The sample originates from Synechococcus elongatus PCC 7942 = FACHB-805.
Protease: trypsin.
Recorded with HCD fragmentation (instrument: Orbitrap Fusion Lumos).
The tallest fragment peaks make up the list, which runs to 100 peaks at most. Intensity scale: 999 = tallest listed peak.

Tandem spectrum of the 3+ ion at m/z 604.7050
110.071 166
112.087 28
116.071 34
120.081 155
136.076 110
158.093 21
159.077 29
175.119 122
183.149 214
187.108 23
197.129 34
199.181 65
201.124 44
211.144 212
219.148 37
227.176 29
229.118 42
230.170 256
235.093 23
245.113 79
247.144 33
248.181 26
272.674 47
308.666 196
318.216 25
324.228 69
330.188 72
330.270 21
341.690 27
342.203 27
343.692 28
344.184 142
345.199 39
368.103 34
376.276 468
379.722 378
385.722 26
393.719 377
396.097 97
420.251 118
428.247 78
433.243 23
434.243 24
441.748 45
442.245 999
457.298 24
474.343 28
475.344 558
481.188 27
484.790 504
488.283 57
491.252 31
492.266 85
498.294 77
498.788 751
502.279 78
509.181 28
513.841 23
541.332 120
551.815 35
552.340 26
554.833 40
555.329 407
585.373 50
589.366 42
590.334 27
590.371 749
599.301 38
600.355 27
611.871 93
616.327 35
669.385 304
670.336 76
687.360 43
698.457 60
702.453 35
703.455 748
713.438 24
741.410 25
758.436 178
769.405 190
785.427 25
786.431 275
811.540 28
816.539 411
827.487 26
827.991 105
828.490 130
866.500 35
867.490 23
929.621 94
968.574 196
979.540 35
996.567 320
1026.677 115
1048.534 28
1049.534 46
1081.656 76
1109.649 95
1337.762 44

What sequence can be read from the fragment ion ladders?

The precursor, m/z 604.7050 with charge state 3+, has neutral mass 1811.093 Da.

Series: y; read from: C-terminus; start: water plus a proton (19.018):
y1 376.276: +357.258 = K(+229.16)
y2 475.344: +99.068 = V
y3 590.371: +115.027 = D
y4 703.455: +113.084 = L/I
y5 816.539: +113.084 = L/I
y6 929.621: +113.082 = L/I
y7 1026.677: +97.056 = P
Delta mass, final y ion to intact peptide (MH+): 785.42 = a gap (residues unknown)

b series, read from the N-terminus, beginning at a proton (1.007):
b1 345.199: +344.192 = D with the terminal +229.16
b3 616.327: +271.128 = a gap (could be D + R, in either order)
b4 687.360: +71.033 = A
b5 786.431: +99.071 = V
b7 996.567: +210.136 = a gap (could be L/I + P, in either order)
b8 1109.649: +113.082 = L/I
b10 1337.762: +228.113 = a gap (could be D + L/I, or E + V, or M + P, in either order)
From the final b ion to the full peptide (MH+, water subtracted): 456.33 = a gap (could be K(+229.16) + V, in either order)

From these steps alone: [TMT6plex]-D<271.128>AVPLLLDVK[TMT6plex]. L = Leu or Ile.

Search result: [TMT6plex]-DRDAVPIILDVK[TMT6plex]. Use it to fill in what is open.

RD accounts for the 271.128 gap (calc. 271.128).
The whole peptide comes to 1811.092 Da, against 1811.093 measured.

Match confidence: high, 99%
Annotation: 112.087: imm(R-NH3), 183.149: internal PI-CO, 197.129: internal VP, 199.181: internal II-CO, 201.124: internal LD-CO, 211.144: internal PI, 227.176: internal II, 229.118: internal LD, 230.170: cleaved tag, 308.666: b3²⁺, 324.228: internal PII, 342.203: internal ILD, 344.184: b4²⁺, 345.199: b1, 376.276: y1, 393.719: b5²⁺, 433.243: b6-H2O²⁺, 442.245: b6²⁺, 475.344: y2, 498.788: b7²⁺, 513.841: y7²⁺, 552.340: internal PIILD, 555.329: b8²⁺, 590.371: y3, 599.301: b3-NH3, 611.871: b9²⁺, 616.327: b3, 669.385: b10²⁺, 670.336: b4-NH3, 687.360: b4, 703.455: y4, 758.436: a5, 769.405: b5-NH3, 786.431: b5, 816.539: y5, 929.621: y6, 968.574: a7, 979.540: b7-NH3, 996.567: b7, 1026.677: y7, 1081.656: a8, 1109.649: b8, 1337.762: b10